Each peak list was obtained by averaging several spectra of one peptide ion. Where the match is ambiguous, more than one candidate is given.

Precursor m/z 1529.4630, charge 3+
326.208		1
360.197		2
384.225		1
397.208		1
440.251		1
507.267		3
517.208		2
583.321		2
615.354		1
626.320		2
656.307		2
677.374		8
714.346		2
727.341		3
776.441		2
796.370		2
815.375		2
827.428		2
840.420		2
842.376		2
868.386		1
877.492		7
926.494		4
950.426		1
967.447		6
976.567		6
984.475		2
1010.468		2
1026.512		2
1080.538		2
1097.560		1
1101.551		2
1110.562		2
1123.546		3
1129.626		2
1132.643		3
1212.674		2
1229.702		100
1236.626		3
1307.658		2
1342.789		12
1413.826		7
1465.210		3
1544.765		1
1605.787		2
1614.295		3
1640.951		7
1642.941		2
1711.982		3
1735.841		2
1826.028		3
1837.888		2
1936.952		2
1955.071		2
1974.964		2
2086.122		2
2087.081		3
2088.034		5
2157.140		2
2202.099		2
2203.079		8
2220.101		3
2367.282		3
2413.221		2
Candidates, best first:
- QGVVTDNGNVILDVHGMEILDPIAMENAINAIPGVVTVGLFANR: 0.90
Molecular formula: C201H329N55O63S2
Matched intensity: 84%
Bonds covered: 21 of 43
From protein: Ribose-5-phosphate isomerase A (rpiA, P0A7Z0)
What each peak is:
ion	m/z
y3	360.20
b4	384.23
internal DPIA	397.21
y4	507.27
y12^2	615.35
internal PIAMEN	656.31
y6	677.37
b7	714.35
y7	776.44
b9-NH3	868.39
y8	877.49
b10-NH3	967.45
y9	976.57
b10	984.48
b11-NH3	1080.54
b11	1097.56
b21-H2O^2	1101.55
b21^2	1110.56
y11	1132.64
y12-NH3	1212.67
y12	1229.70
b13-H2O	1307.66
y13	1342.79
y14	1413.83
b28-NH3^2	1465.21
b15-NH3	1544.77
b31-NH3^2	1614.30
y16	1640.95
y17	1711.98
y18	1826.03
y19	1955.07
b19-NH3	1974.96
y20	2086.12
b20-H2O	2087.08
b20-NH3	2088.03
y21	2157.14
b21-H2O	2202.10
b21-NH3	2203.08
b21	2220.10
y23	2367.28
b23-NH3	2413.22

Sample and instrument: Sample from Escherichia coli. Fragmentation: HCD.